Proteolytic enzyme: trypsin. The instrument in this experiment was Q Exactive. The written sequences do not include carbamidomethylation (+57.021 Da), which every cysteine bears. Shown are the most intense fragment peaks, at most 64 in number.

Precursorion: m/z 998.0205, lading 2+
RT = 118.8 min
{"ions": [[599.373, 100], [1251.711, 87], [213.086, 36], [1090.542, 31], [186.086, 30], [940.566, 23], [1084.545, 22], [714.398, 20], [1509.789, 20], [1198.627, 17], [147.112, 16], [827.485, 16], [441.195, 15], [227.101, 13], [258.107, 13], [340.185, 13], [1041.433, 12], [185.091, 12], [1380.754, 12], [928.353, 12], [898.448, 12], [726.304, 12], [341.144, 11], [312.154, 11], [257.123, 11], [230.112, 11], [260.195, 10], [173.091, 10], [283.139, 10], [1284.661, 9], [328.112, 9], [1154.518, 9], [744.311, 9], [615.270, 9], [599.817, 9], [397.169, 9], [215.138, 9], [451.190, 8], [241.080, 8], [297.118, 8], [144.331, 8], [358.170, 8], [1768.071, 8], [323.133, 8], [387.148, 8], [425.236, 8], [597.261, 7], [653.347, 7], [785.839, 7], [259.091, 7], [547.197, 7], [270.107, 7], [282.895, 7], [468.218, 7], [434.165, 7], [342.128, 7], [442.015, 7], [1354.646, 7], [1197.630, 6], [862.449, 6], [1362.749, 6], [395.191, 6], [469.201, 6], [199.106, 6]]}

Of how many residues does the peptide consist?
Number of residues: 18.

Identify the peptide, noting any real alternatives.
GQATQEEPDVIIDPEILK [99%]

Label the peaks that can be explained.
147.112 -> y(1), 173.091 -> int(AT), 185.091 -> int(PD-CO), 186.086 -> b(2), 199.106 -> int(EP-CO), 213.086 -> int(PD), 227.101 -> int(EP), 230.112 -> int(TQ), 241.080 -> int(EE-H2O), 257.123 -> b(3), 258.107 -> int(QE), 259.091 -> int(EE), 260.195 -> y(2), 312.154 -> int(PDV), 340.185 -> int(PEI), 341.144 -> b(4)-NH3, 342.128 -> int(EPD), 358.170 -> b(4), 387.148 -> int(QEE), 425.236 -> int(PDVI), 441.195 -> int(EPDV), 468.218 -> b(5)-H2O, 469.201 -> b(5)-NH3, 597.261 -> b(6)-H2O, 599.373 -> y(5), 615.270 -> b(6), 653.347 -> int(PDVIID), 714.398 -> y(6), 726.304 -> b(7)-H2O, 744.311 -> b(7), 827.485 -> y(7), 940.566 -> y(8), 1251.711 -> y(11), 1362.749 -> y(12)-H2O, 1380.754 -> y(12), 1509.789 -> y(13)